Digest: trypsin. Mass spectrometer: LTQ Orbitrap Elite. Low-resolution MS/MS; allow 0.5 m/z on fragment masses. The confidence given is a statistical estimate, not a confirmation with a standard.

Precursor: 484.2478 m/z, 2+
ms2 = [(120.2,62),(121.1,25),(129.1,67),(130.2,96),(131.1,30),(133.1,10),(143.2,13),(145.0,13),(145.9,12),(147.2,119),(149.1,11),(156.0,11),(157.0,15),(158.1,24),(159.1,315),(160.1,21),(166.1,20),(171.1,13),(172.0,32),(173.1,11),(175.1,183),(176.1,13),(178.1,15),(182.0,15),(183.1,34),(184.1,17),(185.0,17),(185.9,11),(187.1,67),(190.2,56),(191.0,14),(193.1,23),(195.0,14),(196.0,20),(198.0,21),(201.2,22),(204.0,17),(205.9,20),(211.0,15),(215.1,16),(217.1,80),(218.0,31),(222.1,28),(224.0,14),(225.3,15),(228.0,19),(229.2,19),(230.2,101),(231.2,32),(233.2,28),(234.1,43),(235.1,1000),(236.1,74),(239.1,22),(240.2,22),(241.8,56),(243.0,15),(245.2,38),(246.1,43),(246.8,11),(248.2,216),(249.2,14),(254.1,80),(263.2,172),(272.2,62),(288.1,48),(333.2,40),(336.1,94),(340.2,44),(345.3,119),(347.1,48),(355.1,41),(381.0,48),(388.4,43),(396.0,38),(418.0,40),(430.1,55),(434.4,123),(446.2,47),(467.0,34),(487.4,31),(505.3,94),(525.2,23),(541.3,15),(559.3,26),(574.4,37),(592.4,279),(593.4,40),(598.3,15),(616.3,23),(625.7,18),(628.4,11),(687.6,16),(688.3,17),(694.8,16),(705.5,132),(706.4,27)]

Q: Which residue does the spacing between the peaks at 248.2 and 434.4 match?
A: The gap amounts to 186.2; the matching residue is tryptophan (W) at residue mass 186.1.

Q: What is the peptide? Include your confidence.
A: DFISAWTK
Probability correct: 99%

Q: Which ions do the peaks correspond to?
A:
120.2 F immonium
130.2 y1-NH3
147.2 y1
159.1 W immonium
230.2 y2-H2O
235.1 a2
245.2 b2-H2O
248.2 y2
263.2 b2
434.4 y3
487.4 y4-H2O
505.3 y4
574.4 y5-H2O
592.4 y5
593.4 y5 iso1
705.5 y6
706.4 y6 iso1

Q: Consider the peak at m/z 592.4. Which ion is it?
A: That's y5 at m/z 592.4, in other words the last 5 residues (SAWTK), charge 1+.

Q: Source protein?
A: Catalase-peroxidase (FOXG_17180, A0A0J9WCD4), residues 570 to 577; it is shared, with other genes numbering 2.

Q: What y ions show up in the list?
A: y1, y2, y3, y4, y5 and y6.

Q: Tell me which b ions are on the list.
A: b2.